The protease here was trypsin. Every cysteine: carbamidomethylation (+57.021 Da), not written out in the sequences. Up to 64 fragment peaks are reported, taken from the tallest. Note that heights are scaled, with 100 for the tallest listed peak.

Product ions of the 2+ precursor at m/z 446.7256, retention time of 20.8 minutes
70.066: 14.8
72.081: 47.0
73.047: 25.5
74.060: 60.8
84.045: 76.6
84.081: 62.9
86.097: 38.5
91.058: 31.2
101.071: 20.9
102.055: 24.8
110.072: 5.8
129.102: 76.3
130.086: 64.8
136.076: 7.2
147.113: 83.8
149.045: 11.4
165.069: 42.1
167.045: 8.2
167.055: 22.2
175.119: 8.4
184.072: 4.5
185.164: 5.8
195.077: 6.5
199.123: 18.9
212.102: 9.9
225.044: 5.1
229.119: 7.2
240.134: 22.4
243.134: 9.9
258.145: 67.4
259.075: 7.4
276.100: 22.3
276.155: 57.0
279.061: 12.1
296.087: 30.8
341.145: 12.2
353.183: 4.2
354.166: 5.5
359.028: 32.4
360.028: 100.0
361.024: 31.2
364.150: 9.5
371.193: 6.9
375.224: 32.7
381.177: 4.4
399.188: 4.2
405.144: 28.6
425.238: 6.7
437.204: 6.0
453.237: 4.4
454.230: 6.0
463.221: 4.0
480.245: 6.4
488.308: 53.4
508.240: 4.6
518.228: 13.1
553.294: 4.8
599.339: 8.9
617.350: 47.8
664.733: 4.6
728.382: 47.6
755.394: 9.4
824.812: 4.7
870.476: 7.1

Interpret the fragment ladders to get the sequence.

A precursor at m/z 446.7256 with charge 2+ means a neutral mass of 891.437 Da.

Start at 19.018 (water plus a proton) and follow the y series from the C-terminus:
y1 147.113: +128.095 = K
y2 276.155: +129.042 = E
y3 375.224: +99.069 = V
y4 488.308: +113.084 = L/I
y5 617.350: +129.042 = E
How far from the last y ion to MH+? 275.09 = a gap that may be M(+15.99) + Q (this step gives no order)

From a start of one proton (1.007), the b ions read from the N-terminal end:
b2 276.100: +275.093 = a gap that may be M(+15.99) + Q (this step gives no order)
b3 405.144: +129.044 = E
b4 518.228: +113.084 = L/I
Gap between the last b ion and the whole peptide (MH+, less water): 356.21 = a stretch of undetermined residues

Sequence with mass gaps: <275.093>ELVEK. Mass does not tell L from I, so L stands for either.

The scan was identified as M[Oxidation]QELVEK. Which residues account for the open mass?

M[Oxidation]Q accounts for the 275.093 gap (calc. 275.094).
Whole peptide: calculated 891.437 Da, measured 891.437.

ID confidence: secure
Fragment assignments:
imm V	72.081
imm E-H2O	84.045
imm K-NH3	84.081
imm L/I	86.097
imm Q	101.071
imm E	102.055
y1-H2O	129.102
y1-NH3	130.086
y1	147.113
b2-CH4SO	212.102
int VE	229.119
int EL	243.134
y2-H2O	258.145
b2-NH3	259.075
b2	276.100
y2	276.155
b3-CH4SO	341.145
int QEL-H2O	353.183
int QEL	371.193
y3	375.224
b3	405.144
b4-CH4SO	454.230
y4	488.308
b4	518.228
b5-CH4SO	553.294
y5-H2O	599.339
y5	617.350
y6-NH3	728.382